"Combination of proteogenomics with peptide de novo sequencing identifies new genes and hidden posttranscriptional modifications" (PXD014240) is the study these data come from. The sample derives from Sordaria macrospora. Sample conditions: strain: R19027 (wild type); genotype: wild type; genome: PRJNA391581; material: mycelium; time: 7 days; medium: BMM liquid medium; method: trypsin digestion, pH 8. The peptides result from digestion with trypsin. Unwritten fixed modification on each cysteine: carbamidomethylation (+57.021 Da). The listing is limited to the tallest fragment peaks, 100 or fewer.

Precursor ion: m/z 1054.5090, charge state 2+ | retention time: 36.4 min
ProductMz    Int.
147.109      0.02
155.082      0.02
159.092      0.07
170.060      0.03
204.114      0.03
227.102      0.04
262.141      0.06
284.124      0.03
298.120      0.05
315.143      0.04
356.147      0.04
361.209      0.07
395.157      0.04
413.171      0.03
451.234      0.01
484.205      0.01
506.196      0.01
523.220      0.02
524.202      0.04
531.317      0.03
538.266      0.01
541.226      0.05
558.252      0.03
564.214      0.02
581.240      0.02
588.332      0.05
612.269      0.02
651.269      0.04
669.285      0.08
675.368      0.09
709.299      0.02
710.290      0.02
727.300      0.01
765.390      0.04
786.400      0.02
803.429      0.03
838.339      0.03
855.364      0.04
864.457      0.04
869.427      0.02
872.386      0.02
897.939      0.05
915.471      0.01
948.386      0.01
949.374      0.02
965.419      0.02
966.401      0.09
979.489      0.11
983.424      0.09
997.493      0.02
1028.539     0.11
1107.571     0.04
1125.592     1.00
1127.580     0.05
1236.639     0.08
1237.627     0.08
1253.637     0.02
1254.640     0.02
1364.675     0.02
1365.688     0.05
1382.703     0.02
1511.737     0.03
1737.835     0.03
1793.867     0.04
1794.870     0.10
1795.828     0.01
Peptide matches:
- WQGPEEQQPPQQSGGIVDK (confidence 0.99)
PTMs: none
Chemical formula: C91H138N26O32
Monoisotopic mass: 2106.9970 Da
Bond coverage: 11 of 18
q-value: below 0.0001
Taxon: Sordaria macrospora
Precursor neutral mass: 2107.003 Da
Residues the ladder does not order: W1-Q2, G3-E6, P10-Q11, G15-I16, D18-K19
Fragment matches: internal GP 155.08; imm W 159.09; internal PE 227.10; y2+ 262.14; internal GPE 284.12; b2-NH3+ 298.12; b2+ 315.14; internal PEE 356.15; y3+ 361.21; internal GPEE 413.17; internal QQPP 451.23; internal PEEQ 484.21; y5+ 531.32; internal PPQQS 538.27; b5-NH3+ 581.24; y6+ 588.33; y7+ 675.37; b6-H2O+ 709.30; b6+ 727.30; y8-NH3+ 786.40; y8+ 803.43; b7-NH3+ 838.34; b7+ 855.36; b8-H2O+ 965.42; b8-NH3+ 966.40; b8+ 983.42; y10+ 1028.54; y11-H2O+ 1107.57; y11+ 1125.59; y13-NH3+ 1364.68; y17+ 1793.87